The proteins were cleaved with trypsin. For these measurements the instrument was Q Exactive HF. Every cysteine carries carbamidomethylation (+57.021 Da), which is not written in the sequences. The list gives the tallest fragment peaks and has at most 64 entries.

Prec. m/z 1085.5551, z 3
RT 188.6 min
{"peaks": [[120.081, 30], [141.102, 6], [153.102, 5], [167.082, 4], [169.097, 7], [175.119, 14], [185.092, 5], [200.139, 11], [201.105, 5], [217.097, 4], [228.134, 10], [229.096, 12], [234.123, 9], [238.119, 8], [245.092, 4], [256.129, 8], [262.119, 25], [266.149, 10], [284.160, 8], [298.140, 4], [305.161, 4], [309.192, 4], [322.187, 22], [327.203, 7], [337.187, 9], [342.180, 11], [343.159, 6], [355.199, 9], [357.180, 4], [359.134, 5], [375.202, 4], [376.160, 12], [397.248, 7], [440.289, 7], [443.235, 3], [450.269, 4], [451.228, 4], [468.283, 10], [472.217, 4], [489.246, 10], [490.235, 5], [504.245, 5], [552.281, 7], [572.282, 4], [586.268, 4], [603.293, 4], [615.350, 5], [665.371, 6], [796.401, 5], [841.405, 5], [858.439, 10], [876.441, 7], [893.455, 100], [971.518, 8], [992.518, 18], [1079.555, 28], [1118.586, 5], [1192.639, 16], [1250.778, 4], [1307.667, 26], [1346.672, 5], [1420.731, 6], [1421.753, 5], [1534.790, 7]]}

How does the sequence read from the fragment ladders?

The neutral mass calculated from the precursor m/z 1085.5551 and charge 3+ is 3253.643 Da.

y ladder, starting at 19.018 for water plus a proton, read from the C-terminus:
y1 175.119: +156.101 = R
y2 322.187: +147.068 = F
y3 451.228: +129.041 = E
y4 552.281: +101.053 = T
y6 796.401: +244.120 = a mass that would fit F + P, or L/I + M
y7 893.455: +97.054 = P
y8 992.518: +99.063 = V
y9 1079.555: +87.037 = S
y10 1192.639: +113.084 = L/I
y11 1307.667: +115.028 = D
y13 1534.790: +227.123 = a mass that would fit A + R, or L/I + N, or Q + V
From the last y ion up to MH+: 1719.86 = an unread stretch

We read the b series from the N-terminus, starting from a proton (1.007):
b2 169.097: +168.090 = a mass that would fit A + P
b3 256.129: +87.032 = S
b4 355.199: +99.070 = V
b5 468.283: +113.084 = L/I
b6 615.350: +147.067 = F
b8 858.439: +243.089 = a mass that would fit D + Q, or E + N, or G + W
b9 971.518: +113.079 = L/I
b10 1118.586: +147.068 = F
b12 1346.672: +228.086 = a mass that would fit M + P, or N + N

b 1346.672 plus y 1534.790 differs from the neutral mass plus two protons by 374.20 = an unread stretch

The steps fix [gap 168.090]SVLF[gap 243.089]LF[gap 228.086][gap 374.20][gap 227.123]DLSVP[gap 244.120]TEFR, where a mass stands for residues that they leave open. Leu and Ile weigh the same, so both are written L.

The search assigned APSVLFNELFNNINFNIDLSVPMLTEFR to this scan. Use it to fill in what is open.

Gap 168.090 -> AP (168.090)
Gap 243.089 -> NE (243.086)
Gap 228.086 -> NN (228.086)
Gap 374.20 -> INF (374.195)
Gap 227.123 -> NI (227.127)
Gap 244.120 -> ML (244.125)
Its calculated mass is 3253.648 Da, and the precursor gives 3253.643.

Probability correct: 99%
Annotation: 120.081 = imm(F), 141.102 = a2, 167.082 = int(PS-H2O), 169.097 = b2, 175.119 = y1, 185.092 = int(PS), 228.134 = a3, 234.123 = int(FN-CO), 238.119 = b3-H2O, 256.129 = b3, 262.119 = int(FN), 266.149 = int(PSV-H2O), 284.160 = int(PSV), 305.161 = y2-NH3, 322.187 = y2, 327.203 = a4, 337.187 = b4-H2O, 342.180 = int(NNI), 343.159 = int(NID), 355.199 = b4, 357.180 = int(NEL), 375.202 = int(LFN), 376.160 = int(FNN), 440.289 = a5, 443.235 = int(PMLT), 450.269 = b5-H2O, 451.228 = y3, 468.283 = b5, 489.246 = int(LFNN), 504.245 = int(LFNE), 552.281 = y4, 615.350 = b6, 796.401 = y6, 841.405 = b8-NH3, 858.439 = b8, 893.455 = y7, 971.518 = b9, 992.518 = y8, 1079.555 = y9, 1118.586 = b10, 1192.639 = y10, 1307.667 = y11, 1346.672 = b12, 1534.790 = y13